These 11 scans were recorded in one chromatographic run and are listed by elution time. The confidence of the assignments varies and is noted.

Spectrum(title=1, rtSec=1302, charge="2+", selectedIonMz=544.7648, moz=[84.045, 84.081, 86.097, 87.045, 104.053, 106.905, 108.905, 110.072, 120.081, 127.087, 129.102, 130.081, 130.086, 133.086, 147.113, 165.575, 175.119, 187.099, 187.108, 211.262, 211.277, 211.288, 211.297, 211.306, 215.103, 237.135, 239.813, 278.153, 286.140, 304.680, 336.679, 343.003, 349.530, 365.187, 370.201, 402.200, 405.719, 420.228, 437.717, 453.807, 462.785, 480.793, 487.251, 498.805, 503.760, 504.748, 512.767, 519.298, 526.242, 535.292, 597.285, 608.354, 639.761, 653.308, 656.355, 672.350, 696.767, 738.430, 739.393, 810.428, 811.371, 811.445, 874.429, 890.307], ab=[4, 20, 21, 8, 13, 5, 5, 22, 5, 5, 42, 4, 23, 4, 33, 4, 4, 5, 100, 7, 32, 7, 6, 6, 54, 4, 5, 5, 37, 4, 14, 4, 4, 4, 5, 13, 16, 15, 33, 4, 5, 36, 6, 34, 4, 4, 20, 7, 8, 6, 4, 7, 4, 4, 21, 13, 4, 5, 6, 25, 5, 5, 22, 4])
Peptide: DVAM[Oxidation]HVAAMK (uncertain) / DVAMHVAAM[Oxidation]K (outside chance)
Protein's organism: Cupriavidus necator
Assignments, taking the likeliest candidate: 147.113 [y(1)], 278.153 [y(2)], 420.228 [y(4)], 519.298 [y(5)], 656.355 [y(6)], 402.200 [y(7)²⁺], 874.429 [y(8)], 437.717 [y(8)²⁺], 487.251 [y(9)²⁺], 215.103 [b(2)], 286.140 [b(3)], 811.371 [b(8)], 129.102 [y(1)-H2O], 130.086 [y(1)-NH3], 739.393 [y(7)-CH4SO], 370.201 [y(7)-CH4SO²⁺], 810.428 [y(8)-CH4SO], 405.719 [y(8)-CH4SO²⁺], 187.108 [a(2)], 512.767 [precursor-CH4SO²⁺], 237.135 [internal HV], 84.081 [immonium K-NH3], 104.053 [immonium M], 110.072 [immonium H]

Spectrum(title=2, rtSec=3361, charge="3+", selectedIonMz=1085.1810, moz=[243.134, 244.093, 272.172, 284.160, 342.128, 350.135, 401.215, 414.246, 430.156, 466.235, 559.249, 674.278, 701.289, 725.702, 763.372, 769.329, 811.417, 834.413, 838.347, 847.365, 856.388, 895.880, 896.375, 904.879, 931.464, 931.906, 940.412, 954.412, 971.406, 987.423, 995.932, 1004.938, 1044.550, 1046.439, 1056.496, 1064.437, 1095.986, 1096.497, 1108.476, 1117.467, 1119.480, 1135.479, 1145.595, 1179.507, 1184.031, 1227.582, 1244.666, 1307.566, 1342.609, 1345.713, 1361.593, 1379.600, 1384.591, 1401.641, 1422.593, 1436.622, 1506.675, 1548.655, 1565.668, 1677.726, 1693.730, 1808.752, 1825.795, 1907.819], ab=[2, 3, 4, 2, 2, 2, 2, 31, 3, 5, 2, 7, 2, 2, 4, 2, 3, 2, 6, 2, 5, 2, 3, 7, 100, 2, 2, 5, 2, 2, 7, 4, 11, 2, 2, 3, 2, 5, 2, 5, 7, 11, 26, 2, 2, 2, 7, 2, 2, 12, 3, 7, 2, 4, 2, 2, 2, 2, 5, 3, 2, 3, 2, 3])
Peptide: EAWDQAHPEAPFGEQDVTVTIPASFDPAAR via the M+1 peak (secure)
Intensity explained: 81%
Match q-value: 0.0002
Protein's organism: Cupriavidus necator
Assignments: 414.246 [y(4)], 763.372 [y(7)], 834.413 [y(8)], 931.464 [y(9)], 466.235 [y(9)²⁺], 1044.550 [y(10)], 1145.595 [y(11)], 1244.666 [y(12)], 1345.713 [y(13)], 701.289 [b(6)], 838.347 [b(7)], 1064.437 [b(9)], 1135.479 [b(10)], 1379.600 [b(12)], 1436.622 [b(13)], 1565.668 [b(14)], 1693.730 [b(15)], 847.365 [b(15)²⁺], 1808.752 [b(16)], 904.879 [b(16)²⁺], 1907.819 [b(17)], 954.412 [b(17)²⁺], 1004.938 [b(18)²⁺], 1046.439 [b(9)-H2O], 1117.467 [b(10)-H2O], 1361.593 [b(12)-H2O], 895.880 [b(16)-H2O²⁺], 995.932 [b(18)-H2O²⁺], 1095.986 [b(20)-H2O²⁺], 244.093 [internal DQ], 350.135 [internal SFD], 430.156 [internal GEQD], 559.249 [internal PFGEQ], 674.278 [internal PFGEQD], 896.375 [b(16)-H2O²⁺ isotope], 1096.497 [b(20)-H2O²⁺ isotope]

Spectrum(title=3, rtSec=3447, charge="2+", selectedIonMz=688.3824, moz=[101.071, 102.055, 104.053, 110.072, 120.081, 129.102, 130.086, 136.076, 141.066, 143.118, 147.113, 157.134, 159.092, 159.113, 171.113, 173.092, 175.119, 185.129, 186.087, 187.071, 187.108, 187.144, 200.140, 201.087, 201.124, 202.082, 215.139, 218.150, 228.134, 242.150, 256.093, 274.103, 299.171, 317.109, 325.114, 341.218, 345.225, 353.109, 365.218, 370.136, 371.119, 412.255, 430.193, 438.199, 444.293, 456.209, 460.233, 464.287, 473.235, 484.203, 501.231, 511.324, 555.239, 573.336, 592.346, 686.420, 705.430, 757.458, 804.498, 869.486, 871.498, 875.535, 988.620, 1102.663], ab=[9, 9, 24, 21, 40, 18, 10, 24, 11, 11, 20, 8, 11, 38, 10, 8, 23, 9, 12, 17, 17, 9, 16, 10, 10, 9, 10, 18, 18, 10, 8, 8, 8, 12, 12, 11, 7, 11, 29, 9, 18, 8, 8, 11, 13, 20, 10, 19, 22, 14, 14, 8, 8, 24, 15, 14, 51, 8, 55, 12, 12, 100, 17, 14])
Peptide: AN[Deamidated]SNLAVLQVFAK (secure)
Precursor mass error: -0.3 ppm
Intensity explained: 64%
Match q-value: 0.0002
Protein's organism: Cupriavidus necator
Assignments: 147.113 [y(1)], 218.150 [y(2)], 365.218 [y(3)], 464.287 [y(4)], 592.346 [y(5)], 705.430 [y(6)], 804.498 [y(7)], 875.535 [y(8)], 988.620 [y(9)], 1102.663 [y(10)], 187.071 [b(2)], 274.103 [b(3)], 501.231 [b(5)], 129.102 [y(1)-H2O], 130.086 [y(1)-NH3], 200.140 [y(2)-H2O], 201.124 [y(2)-NH3], 256.093 [b(3)-H2O], 370.136 [b(4)-H2O], 371.119 [b(4)-NH3], 484.203 [b(5)-NH3], 555.239 [b(6)-NH3], 473.235 [a(5)], 143.118 [internal AV-CO], 157.134 [internal LA-CO], 171.113 [internal AV], 185.129 [internal LA], 202.082 [internal SN], 228.134 [internal NL], 242.150 [internal LQ], 299.171 [internal NLA], 317.109 [internal N[Deamidated]SN], 341.218 [internal VLQ], 412.255 [internal AVLQ], 430.193 [internal N[Deamidated]SNL], 101.071 [immonium Q], 120.081 [immonium F]

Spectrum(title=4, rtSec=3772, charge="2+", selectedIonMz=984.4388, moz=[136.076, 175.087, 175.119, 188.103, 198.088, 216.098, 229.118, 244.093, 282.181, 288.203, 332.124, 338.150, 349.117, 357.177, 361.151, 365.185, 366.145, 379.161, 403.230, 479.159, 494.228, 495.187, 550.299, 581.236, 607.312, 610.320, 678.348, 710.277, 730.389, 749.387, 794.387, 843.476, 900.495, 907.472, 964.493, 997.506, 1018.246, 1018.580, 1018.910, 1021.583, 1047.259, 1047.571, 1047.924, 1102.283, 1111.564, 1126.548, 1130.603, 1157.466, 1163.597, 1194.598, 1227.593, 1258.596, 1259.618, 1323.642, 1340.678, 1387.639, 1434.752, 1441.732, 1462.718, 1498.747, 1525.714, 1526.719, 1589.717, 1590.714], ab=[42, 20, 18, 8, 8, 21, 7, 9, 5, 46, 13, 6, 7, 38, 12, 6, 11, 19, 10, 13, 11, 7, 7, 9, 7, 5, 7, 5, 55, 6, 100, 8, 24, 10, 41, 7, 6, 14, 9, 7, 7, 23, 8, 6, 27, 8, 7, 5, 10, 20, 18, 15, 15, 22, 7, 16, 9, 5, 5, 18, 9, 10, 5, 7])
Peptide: NTYWEM[Dioxidation]FGLPM[Oxidation]FDLR (uncertain) / NTYW[Dioxidation]EMFGLPM[Oxidation]FDLR (outside chance)
Assignments, taking the likeliest candidate: 175.119 [y(1)], 288.203 [y(2)], 403.230 [y(3)], 550.299 [y(4)], 794.387 [y(6)], 907.472 [y(7)], 964.493 [y(8)], 1111.564 [y(9)], 1589.717 [y(12)], 216.098 [b(2)], 379.161 [b(3)], 730.389 [y(6)-CH4SO], 843.476 [y(7)-CH4SO], 900.495 [y(8)-CH4SO], 1525.714 [y(12)-CH4SO], 198.088 [b(2)-H2O], 361.151 [b(3)-H2O], 1157.466 [b(9)-NH3], 188.103 [a(2)], 229.118 [internal DL], 479.159 [internal WEM[Dioxidation]], 136.076 [immonium Y], 1526.719 [y(12)-CH4SO isotope], 1590.714 [y(12) isotope]

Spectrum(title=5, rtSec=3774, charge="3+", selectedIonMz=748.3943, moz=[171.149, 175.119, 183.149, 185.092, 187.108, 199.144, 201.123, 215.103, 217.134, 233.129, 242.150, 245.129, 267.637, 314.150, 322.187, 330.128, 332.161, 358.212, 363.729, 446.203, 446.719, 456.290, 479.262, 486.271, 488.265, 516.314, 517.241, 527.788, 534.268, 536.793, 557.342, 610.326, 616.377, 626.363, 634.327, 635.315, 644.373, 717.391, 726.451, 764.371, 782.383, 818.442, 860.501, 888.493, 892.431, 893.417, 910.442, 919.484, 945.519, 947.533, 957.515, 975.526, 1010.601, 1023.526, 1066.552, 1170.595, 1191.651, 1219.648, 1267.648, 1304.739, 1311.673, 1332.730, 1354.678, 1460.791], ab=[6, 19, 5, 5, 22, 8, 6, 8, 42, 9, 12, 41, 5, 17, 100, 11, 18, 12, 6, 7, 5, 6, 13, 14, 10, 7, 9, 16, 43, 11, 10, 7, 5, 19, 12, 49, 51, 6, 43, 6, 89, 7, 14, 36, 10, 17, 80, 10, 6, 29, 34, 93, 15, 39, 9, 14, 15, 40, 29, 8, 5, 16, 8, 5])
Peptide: RLSVTSPFSPFLQFTPDFR via the M+1 peak (secure)
Intensity explained: 87%
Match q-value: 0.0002
Protein's organism: Cupriavidus necator
Assignments: 175.119 [y(1)], 322.187 [y(2)], 534.268 [y(4)], 267.637 [y(4)²⁺], 635.315 [y(5)], 782.383 [y(6)], 910.442 [y(7)], 1023.526 [y(8)], 1170.595 [y(9)], 1267.648 [y(10)], 634.327 [y(10)²⁺], 1354.678 [y(11)], 456.290 [b(4)], 557.342 [b(5)], 644.373 [b(6)], 888.493 [b(8)], 975.526 [b(9)], 488.265 [b(9)²⁺], 536.793 [b(10)²⁺], 1219.648 [b(11)], 610.326 [b(11)²⁺], 1332.730 [b(12)], 1460.791 [b(13)], 517.241 [y(4)-NH3], 764.371 [y(6)-H2O], 892.431 [y(7)-H2O], 893.417 [y(7)-NH3], 446.719 [y(7)-H2O²⁺], 626.363 [b(6)-H2O], 957.515 [b(9)-H2O], 479.262 [b(9)-H2O²⁺], 527.788 [b(10)-H2O²⁺], 616.377 [a(6)], 860.501 [a(8)], 947.533 [a(9)], 1191.651 [a(11)], 1304.739 [a(12)], 185.092 [internal SP], 187.108 [internal SV], 201.123 [internal LS], 217.134 [internal PF-CO], 242.150 [internal LQ], 245.129 [internal PF], 314.150 [internal SPF-H2O], 332.161 [internal SPF], 358.212 [internal PFL], 486.271 [internal PFLQ]

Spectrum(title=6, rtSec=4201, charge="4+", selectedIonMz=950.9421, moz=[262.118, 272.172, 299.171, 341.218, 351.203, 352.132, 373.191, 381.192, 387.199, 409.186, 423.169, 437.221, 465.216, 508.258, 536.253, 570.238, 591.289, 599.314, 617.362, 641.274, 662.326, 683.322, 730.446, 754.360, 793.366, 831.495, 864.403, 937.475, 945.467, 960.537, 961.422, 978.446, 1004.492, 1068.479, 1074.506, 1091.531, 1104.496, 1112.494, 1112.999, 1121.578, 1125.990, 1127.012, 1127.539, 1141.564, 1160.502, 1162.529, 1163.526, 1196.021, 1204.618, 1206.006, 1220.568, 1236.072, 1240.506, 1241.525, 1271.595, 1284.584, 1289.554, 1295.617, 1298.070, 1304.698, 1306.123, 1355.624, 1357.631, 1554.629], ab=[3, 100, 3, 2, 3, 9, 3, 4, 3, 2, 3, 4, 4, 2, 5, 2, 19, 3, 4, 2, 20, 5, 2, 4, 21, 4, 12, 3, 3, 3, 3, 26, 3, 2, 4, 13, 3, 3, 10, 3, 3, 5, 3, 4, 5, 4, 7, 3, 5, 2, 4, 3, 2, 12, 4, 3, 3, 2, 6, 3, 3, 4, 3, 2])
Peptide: YGMIAFASSLDQAGPMAHSAEDC[Carbamidomethyl]ALLLNAMAGFDPR via the M+2 peak (secure)
Intensity explained: 72%
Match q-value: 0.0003
Protein's organism: Cupriavidus necator
Assignments: 272.172 [y(2)], 387.199 [y(3)], 591.289 [y(5)], 662.326 [y(6)], 793.366 [y(7)], 864.403 [y(8)], 978.446 [y(9)], 1091.531 [y(10)], 1204.618 [y(11)], 352.132 [b(3)], 465.216 [b(4)], 536.253 [b(5)], 683.322 [b(6)], 754.360 [b(7)], 1284.584 [b(12)], 1355.624 [b(13)], 1068.479 [b(21)²⁺], 1125.990 [b(22)²⁺], 1206.006 [b(23)²⁺], 1241.525 [b(24)²⁺], 1298.070 [b(25)²⁺], 961.422 [y(9)-NH3], 1074.506 [y(10)-NH3], 1289.554 [b(25)-NH3²⁺], 437.221 [a(4)], 508.258 [a(5)], 299.171 [internal LNA], 341.218 [internal LLN], 373.191 [internal GMIA]

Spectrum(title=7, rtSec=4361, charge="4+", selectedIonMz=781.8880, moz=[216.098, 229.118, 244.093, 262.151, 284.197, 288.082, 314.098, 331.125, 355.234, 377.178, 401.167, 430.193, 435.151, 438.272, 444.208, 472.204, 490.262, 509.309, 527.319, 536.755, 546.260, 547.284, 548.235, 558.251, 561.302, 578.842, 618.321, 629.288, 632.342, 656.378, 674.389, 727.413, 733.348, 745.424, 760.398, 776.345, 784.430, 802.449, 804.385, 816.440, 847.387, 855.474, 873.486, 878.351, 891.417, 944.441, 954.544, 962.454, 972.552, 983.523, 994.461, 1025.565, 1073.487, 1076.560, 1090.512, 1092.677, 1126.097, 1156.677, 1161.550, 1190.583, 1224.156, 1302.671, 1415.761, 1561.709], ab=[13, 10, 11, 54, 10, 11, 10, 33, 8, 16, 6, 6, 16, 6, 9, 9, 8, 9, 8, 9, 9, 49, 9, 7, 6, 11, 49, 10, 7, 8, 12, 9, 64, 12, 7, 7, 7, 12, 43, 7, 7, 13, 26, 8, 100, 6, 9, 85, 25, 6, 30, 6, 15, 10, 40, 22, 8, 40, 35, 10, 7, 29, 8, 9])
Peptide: LGIATAFAGAVSQDLFGDDLAQASADAGLDSR via the M+1 peak (secure)
Intensity explained: 78%
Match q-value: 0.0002
Protein's organism: Cupriavidus necator
Assignments: 262.151 [y(2)], 377.178 [y(3)], 490.262 [y(4)], 547.284 [y(5)], 618.321 [y(6)], 733.348 [y(7)], 804.385 [y(8)], 891.417 [y(9)], 962.454 [y(10)], 1090.512 [y(11)], 1161.550 [y(12)], 1561.709 [y(16)], 284.197 [b(3)], 355.234 [b(4)], 527.319 [b(6)], 674.389 [b(7)], 745.424 [b(8)], 802.449 [b(9)], 873.486 [b(10)], 972.552 [b(11)], 1302.671 [b(14)], 1415.761 [b(15)], 944.441 [y(10)-H2O], 1073.487 [y(11)-NH3], 536.755 [y(11)-H2O²⁺], 438.272 [b(5)-H2O], 509.309 [b(6)-H2O], 656.378 [b(7)-H2O], 727.413 [b(8)-H2O], 784.430 [b(9)-H2O], 855.474 [b(10)-H2O], 954.544 [b(11)-H2O], 216.098 [internal SQ], 229.118 [internal DL], 244.093 [internal QD], 288.082 [internal GDD], 331.125 [internal SQD], 401.167 [internal GDDL], 430.193 [internal VSQD], 435.151 [internal FGDD], 444.208 [internal SQDL]

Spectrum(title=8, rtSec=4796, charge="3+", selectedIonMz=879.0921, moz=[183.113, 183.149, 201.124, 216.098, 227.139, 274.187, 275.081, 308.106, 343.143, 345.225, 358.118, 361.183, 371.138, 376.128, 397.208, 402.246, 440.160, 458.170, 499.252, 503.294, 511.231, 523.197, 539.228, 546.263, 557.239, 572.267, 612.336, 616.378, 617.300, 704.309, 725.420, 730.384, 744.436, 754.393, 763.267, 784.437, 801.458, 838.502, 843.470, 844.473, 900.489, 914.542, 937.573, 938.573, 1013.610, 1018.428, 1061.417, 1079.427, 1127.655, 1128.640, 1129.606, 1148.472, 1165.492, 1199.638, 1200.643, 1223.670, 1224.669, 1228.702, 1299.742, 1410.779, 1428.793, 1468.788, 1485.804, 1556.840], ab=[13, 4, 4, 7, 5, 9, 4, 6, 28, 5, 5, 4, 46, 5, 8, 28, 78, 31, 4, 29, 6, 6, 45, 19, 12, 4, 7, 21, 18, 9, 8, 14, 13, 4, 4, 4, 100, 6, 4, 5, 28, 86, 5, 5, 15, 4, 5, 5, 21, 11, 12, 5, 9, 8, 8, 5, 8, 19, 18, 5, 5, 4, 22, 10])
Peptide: C[Pyro-carbamidomethyl]GGLSVFC[Carbamidomethyl]NTAGEATNVLGQLTGAVR (favoured)
Assignments: 274.187 [y(2)], 345.225 [y(3)], 402.246 [y(4)], 503.294 [y(5)], 616.378 [y(6)], 744.436 [y(7)], 801.458 [y(8)], 914.542 [y(9)], 1013.610 [y(10)], 1127.655 [y(11)], 1228.702 [y(12)], 1299.742 [y(13)], 1428.793 [y(14)], 1485.804 [y(15)], 1556.840 [y(16)], 371.138 [b(4)], 458.170 [b(5)], 557.239 [b(6)], 704.309 [b(7)], 1079.427 [b(10)], 784.437 [y(8)-NH3], 1410.779 [y(14)-H2O], 1468.788 [y(15)-NH3], 440.160 [b(5)-H2O], 539.228 [b(6)-H2O], 1061.417 [b(10)-H2O], 343.143 [a(4)], 183.113 [internal LS-H2O], 201.124 [internal LS], 216.098 [internal NT], 275.081 [internal C[Carbamidomethyl]N], 308.106 [internal FC[Carbamidomethyl]], 358.118 [internal C[Carbamidomethyl]NT-H2O], 376.128 [internal C[Carbamidomethyl]NT], 523.197 [internal FC[Carbamidomethyl]NT]

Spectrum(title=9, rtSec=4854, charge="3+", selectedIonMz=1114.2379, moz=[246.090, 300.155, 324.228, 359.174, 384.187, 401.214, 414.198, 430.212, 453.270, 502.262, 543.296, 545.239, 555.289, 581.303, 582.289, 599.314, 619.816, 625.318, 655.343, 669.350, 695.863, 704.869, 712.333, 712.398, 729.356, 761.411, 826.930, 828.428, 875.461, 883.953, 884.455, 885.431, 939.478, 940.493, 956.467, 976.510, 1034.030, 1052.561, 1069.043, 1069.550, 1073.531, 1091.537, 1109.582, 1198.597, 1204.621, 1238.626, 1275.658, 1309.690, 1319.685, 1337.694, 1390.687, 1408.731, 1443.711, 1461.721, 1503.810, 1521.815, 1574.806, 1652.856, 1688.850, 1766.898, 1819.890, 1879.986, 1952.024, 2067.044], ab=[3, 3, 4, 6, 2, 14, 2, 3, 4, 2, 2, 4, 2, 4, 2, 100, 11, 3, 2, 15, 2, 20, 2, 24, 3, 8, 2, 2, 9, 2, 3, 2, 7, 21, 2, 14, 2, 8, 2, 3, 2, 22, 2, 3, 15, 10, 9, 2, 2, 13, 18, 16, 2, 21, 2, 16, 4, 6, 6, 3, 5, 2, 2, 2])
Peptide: [Delta:H(2)C(2)]-LALEGDKGELGEVAIMNLADALDTYIPTPER (uncertain)
Assignments: 401.214 [y(3)], 502.262 [y(4)], 599.314 [y(5)], 712.398 [y(6)], 875.461 [y(7)], 976.510 [y(8)], 1091.537 [y(9)], 1204.621 [y(10)], 1275.658 [y(11)], 1390.687 [y(12)], 1461.721 [y(13)], 1574.806 [y(14)], 1688.850 [y(15)], 1819.890 [y(16)], 324.228 [b(3)], 453.270 [b(4)], 625.318 [b(6)], 939.478 [b(9)], 1052.561 [b(10)], 1109.582 [b(11)], 1238.626 [b(12)], 619.816 [b(12)²⁺], 1337.694 [b(13)], 669.350 [b(13)²⁺], 1408.731 [b(14)], 704.869 [b(14)²⁺], 1521.815 [b(15)], 761.411 [b(15)²⁺], 1652.856 [b(16)], 826.930 [b(16)²⁺], 1766.898 [b(17)], 883.953 [b(17)²⁺], 1879.986 [b(18)], 940.493 [b(18)²⁺], 1069.043 [b(21)²⁺], 384.187 [y(3)-NH3], 581.303 [y(5)-H2O], 582.289 [y(5)-NH3], 1073.531 [y(9)-H2O], 1443.711 [y(13)-H2O], 1319.685 [b(13)-H2O], 695.863 [b(14)-H2O²⁺], 1503.810 [b(15)-H2O], 1309.690 [a(13)], 246.090 [internal MN], 300.155 [internal LEG], 359.174 [internal IMN], 414.198 [internal NLAD], 430.212 [internal AIMN], 884.455 [b(17)²⁺ isotope], 1069.550 [b(21)²⁺ isotope]

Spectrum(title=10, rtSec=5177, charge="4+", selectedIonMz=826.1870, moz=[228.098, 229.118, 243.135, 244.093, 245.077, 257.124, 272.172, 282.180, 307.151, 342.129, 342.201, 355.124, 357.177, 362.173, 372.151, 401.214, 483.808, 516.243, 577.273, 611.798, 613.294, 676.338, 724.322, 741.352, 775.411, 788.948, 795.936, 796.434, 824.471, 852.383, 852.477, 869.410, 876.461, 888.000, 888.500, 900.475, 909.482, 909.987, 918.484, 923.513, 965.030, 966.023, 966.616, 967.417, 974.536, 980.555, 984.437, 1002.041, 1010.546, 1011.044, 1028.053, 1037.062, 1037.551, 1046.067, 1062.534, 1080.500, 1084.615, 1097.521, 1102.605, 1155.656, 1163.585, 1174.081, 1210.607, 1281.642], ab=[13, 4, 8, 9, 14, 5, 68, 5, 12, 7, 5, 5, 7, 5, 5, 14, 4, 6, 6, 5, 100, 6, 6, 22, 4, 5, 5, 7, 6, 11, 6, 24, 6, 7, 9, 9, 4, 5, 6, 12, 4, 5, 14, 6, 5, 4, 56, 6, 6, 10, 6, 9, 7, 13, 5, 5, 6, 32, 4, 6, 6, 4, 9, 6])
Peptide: GSTPTPNPLAPLRDFITGLAALLDQQPDEPR via the M+1 peak (probable)
Intensity explained: 76%
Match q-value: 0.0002
Protein's organism: Cupriavidus necator
Assignments: 272.172 [y(2)], 401.214 [y(3)], 516.243 [y(4)], 613.294 [y(5)], 307.151 [y(5)²⁺], 741.352 [y(6)], 869.410 [y(7)], 984.437 [y(8)], 1097.521 [y(9)], 1210.607 [y(10)], 1281.642 [y(11)], 918.484 [b(18)²⁺], 1010.546 [b(20)²⁺], 1046.067 [b(21)²⁺], 1102.605 [b(22)²⁺], 724.322 [y(6)-NH3], 362.173 [y(6)-H2O²⁺], 852.383 [y(7)-NH3], 967.417 [y(8)-NH3], 1080.500 [y(9)-NH3], 228.098 [b(3)-H2O], 909.482 [b(18)-H2O²⁺], 966.023 [b(19)-H2O²⁺], 1002.041 [b(20)-NH3²⁺], 1037.062 [b(21)-H2O²⁺], 1037.551 [b(21)-NH3²⁺], 229.118 [internal LD], 244.093 [internal DQ], 245.077 [internal DE], 257.124 [internal QQ], 282.180 [internal PLA], 342.129 [internal PDE], 342.201 [internal LLD], 357.177 [internal LDQ], 372.151 [internal DQQ], 909.987 [b(18)-H2O²⁺ isotope], 1011.044 [b(20)²⁺ isotope]

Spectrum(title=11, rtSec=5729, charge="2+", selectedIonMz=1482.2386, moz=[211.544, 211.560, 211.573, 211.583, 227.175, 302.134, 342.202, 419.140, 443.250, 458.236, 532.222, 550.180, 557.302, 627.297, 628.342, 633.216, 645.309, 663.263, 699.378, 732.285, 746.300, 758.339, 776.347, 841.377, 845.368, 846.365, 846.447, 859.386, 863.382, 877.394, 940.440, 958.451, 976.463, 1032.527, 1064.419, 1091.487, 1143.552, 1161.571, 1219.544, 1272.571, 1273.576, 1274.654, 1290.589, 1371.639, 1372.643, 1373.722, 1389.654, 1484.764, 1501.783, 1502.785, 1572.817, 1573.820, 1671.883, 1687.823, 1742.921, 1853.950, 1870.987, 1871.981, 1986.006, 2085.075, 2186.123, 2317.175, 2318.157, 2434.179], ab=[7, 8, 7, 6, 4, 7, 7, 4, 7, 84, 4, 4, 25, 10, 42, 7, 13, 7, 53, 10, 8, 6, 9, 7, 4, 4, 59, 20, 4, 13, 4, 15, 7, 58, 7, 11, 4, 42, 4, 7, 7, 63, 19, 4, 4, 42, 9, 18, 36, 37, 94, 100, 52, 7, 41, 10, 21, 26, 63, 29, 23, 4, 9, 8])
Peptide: LLDTSDMTVDQAVAQVLEWFAAVRPDA via the M+2 peak (secure)
Intensity explained: 92%
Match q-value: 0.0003
Protein's organism: Cupriavidus necator
Assignments: 302.134 [y(3)], 458.236 [y(4)], 557.302 [y(5)], 628.342 [y(6)], 699.378 [y(7)], 846.447 [y(8)], 1032.527 [y(9)], 1161.571 [y(10)], 1274.654 [y(11)], 1373.722 [y(12)], 1501.783 [y(13)], 1572.817 [y(14)], 1671.883 [y(15)], 1742.921 [y(16)], 1870.987 [y(17)], 1986.006 [y(18)], 2085.075 [y(19)], 2186.123 [y(20)], 2317.175 [y(21)], 227.175 [b(2)], 342.202 [b(3)], 443.250 [b(4)], 645.309 [b(6)], 776.347 [b(7)], 877.394 [b(8)], 976.463 [b(9)], 1091.487 [b(10)], 1219.544 [b(11)], 1290.589 [b(12)], 1389.654 [b(13)], 1687.823 [b(16)], 1143.552 [y(10)-H2O], 1484.764 [y(13)-NH3], 1853.950 [y(17)-NH3], 627.297 [b(6)-H2O], 758.339 [b(7)-H2O], 859.386 [b(8)-H2O], 958.451 [b(9)-H2O], 1272.571 [b(12)-H2O], 1371.639 [b(13)-H2O], 419.140 [internal DTSD], 1273.576 [b(12)-H2O isotope], 1372.643 [b(13)-H2O isotope], 1502.785 [y(13) isotope], 1573.820 [y(14) isotope], 1871.981 [y(17) isotope]

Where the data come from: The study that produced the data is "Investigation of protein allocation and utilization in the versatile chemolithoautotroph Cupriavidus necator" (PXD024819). The sample was obtained from Cupriavidus necator H16. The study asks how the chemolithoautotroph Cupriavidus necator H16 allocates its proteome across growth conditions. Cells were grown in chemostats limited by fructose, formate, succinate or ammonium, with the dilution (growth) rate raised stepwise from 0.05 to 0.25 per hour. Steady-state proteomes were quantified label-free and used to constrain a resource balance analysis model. Recorded for this sample: strain: H16 (DSM 428); genome: GCA_000009285.2; material: whole cells; setting: chemostat steady state; medium: minimal medium, ammonium limitation (fructose carbon source); dilution rate: 0.20 per hour. The sample was digested using trypsin. The spectra come from Q Exactive HF, and fragmentation was by HCD.